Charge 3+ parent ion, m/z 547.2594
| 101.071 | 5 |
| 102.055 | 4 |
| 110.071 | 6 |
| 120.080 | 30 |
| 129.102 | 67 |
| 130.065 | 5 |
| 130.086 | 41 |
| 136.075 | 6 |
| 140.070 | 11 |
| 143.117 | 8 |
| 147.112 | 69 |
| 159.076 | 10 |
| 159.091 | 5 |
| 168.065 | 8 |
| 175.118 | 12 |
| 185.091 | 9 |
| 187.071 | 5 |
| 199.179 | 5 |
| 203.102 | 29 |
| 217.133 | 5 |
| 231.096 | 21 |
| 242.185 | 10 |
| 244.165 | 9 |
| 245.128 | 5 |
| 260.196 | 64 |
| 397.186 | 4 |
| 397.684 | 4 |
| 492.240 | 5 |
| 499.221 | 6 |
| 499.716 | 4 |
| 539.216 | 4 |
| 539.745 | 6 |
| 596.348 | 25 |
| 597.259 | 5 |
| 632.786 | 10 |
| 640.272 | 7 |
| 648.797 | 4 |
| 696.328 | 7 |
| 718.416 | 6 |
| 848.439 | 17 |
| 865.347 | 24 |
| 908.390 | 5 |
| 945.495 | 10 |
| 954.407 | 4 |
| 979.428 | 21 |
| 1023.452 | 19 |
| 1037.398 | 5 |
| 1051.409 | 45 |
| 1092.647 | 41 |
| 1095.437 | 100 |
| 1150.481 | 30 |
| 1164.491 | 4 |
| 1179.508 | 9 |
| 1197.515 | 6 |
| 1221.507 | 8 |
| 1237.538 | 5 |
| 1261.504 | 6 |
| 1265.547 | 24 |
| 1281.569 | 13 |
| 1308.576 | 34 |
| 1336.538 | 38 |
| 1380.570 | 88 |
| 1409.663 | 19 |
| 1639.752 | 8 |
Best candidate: TELVAGWAGGDIGDLK plus a calcium ion in place of two protons (+37.947 Da), site not determined (prob. 40%)
Fragment assignments: 102.06 imm(E) | 129.10 y1-H2O | 130.09 y1-NH3 | 147.11 y1 | 159.09 imm(W) | 203.10 a2 | 231.10 b2 | 242.19 y2-H2O | 260.20 y2 | 648.80 y13 2+ | 696.33 y14-H2O 2+ | 1095.44 b11 | 1179.51 y12-H2O | 1197.52 y12 | 1265.55 b13 | 1380.57 b14 | 1409.66 y14 | 1639.75 precursor

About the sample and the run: Digest: trypsin. Which instrument? Q Exactive. Multiply charged fragments may be listed at their singly charged m/z, since the data were charge-deconvoluted.